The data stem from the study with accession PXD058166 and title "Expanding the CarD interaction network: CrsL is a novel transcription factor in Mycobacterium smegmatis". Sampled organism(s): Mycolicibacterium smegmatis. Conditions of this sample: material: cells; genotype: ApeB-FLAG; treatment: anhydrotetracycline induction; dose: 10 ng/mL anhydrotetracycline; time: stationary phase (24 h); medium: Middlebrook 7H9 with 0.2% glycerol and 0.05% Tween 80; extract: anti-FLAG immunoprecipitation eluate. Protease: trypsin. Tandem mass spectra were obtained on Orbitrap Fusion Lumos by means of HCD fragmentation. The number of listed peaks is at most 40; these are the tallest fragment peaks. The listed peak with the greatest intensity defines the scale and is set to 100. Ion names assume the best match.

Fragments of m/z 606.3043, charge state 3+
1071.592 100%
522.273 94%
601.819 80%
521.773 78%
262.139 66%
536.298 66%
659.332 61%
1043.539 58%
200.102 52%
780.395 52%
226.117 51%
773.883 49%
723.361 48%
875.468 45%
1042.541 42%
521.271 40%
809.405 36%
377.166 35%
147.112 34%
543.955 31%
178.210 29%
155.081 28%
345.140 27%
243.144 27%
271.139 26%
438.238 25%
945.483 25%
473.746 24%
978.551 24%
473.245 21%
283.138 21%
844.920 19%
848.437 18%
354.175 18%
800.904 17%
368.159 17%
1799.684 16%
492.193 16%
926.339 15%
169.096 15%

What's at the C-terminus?
K, that is, lysine.

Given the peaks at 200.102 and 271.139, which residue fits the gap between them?
gap=71.037; residue=alanine (A); residue mass=71.037

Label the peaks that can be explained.
y1 at 147.112, int. PA at 169.096, b3 at 200.102, int. PAG at 226.117, a4 at 243.144, b4 at 271.139, int. TQD at 345.140, b5-H2O at 354.175, y8²⁺ at 438.238, y10²⁺ at 536.298, y11²⁺ at 601.819, y12²⁺ at 659.332, y13²⁺ at 723.361, y14²⁺ at 773.883, y15²⁺ at 809.405, y16²⁺ at 844.920, y8 at 875.468, y10 at 1071.592

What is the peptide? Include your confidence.
AGAATQDMPVPRPAGYSK
Conf.: near certain

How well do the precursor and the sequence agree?
Computed m/z 606.3052, giving -1.5 ppm error.